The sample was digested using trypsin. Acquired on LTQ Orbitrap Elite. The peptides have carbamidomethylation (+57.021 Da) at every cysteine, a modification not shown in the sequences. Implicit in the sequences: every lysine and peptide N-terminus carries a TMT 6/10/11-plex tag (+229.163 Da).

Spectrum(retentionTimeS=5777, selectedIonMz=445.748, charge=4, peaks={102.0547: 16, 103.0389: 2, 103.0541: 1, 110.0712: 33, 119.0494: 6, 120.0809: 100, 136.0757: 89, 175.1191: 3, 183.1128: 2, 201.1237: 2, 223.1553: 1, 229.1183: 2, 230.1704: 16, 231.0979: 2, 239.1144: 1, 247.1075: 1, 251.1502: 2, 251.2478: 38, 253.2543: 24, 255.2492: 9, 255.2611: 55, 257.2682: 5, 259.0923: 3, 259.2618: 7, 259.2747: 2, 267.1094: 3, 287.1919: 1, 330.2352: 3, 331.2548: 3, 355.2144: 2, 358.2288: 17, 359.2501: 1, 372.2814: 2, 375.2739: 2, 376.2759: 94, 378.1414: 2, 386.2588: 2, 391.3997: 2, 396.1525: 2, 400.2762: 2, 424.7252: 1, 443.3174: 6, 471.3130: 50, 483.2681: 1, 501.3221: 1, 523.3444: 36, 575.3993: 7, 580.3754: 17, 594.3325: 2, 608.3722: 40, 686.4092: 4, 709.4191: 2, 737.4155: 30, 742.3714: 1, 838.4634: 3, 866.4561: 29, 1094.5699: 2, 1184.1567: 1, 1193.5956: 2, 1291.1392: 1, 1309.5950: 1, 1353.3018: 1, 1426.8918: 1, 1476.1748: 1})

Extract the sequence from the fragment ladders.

The 4+ precursor at m/z 445.748 corresponds to a neutral mass of 1778.963 Da.

y series, C-terminal residue first, counted from water plus a proton (19.018):
y1 376.2759: +357.2581 = K(+229.16)
y2 523.3444: +147.0685 = F
y3 686.4092: +163.0648 = Y
Intact peptide (MH+) less the final y ion: 1093.56 = a gap, left open

b ladder, read from the N-terminal end, beginning with a proton (1.007):
b1 358.2288: +357.2215 = Q with the terminal +229.16
b2 471.3130: +113.0842 = L/I
b3 608.3722: +137.0592 = H
b4 737.4155: +129.0433 = E
b5 866.4561: +129.0406 = E
b7 1094.5699: +228.1138 = a gap consistent with D + L/I, or E + V
Interval from the last b ion to the full peptide (MH+ less H2O): 667.39 = a gap, left open

Reading, N- to C-terminus: QLHEE[228.1138 Da]YFK (unresolved stretches are given as masses). I and L are not distinguished.

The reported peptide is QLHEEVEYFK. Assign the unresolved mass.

VE accounts for the 228.1138 gap (calc. 228.111).
The peptide's calculated mass is 1778.961 Da.

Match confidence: firm, 99%
Annotated peaks:
m/z 120.0809: Imm-F
m/z 376.2759: y1
m/z 136.0757: Imm-Y
m/z 471.3130: b2
m/z 608.3722: b3
m/z 523.3444: y2
m/z 110.0712: Imm-H
m/z 737.4155: b4
m/z 866.4561: b5
m/z 580.3754: a3
m/z 358.2288: b1
m/z 230.1704: cleaved tag
m/z 102.0547: Imm-E
m/z 443.3174: a2
m/z 686.4092: y3
m/z 259.0923: internal EE
m/z 838.4634: a5
m/z 330.2352: a1
m/z 267.1094: internal HE
m/z 201.1237: internal EV-CO
m/z 709.4191: a4
m/z 231.0979: internal EE-CO
m/z 229.1183: internal EV
m/z 396.1525: internal HEE
m/z 378.1414: internal HEE-H2O
m/z 251.1502: internal LH
m/z 1094.5699: b7
m/z 359.2501: y1-NH3
m/z 424.7252: b5-H2O++
m/z 483.2681: b6++
m/z 223.1553: internal LH-CO
m/z 239.1144: internal HE-CO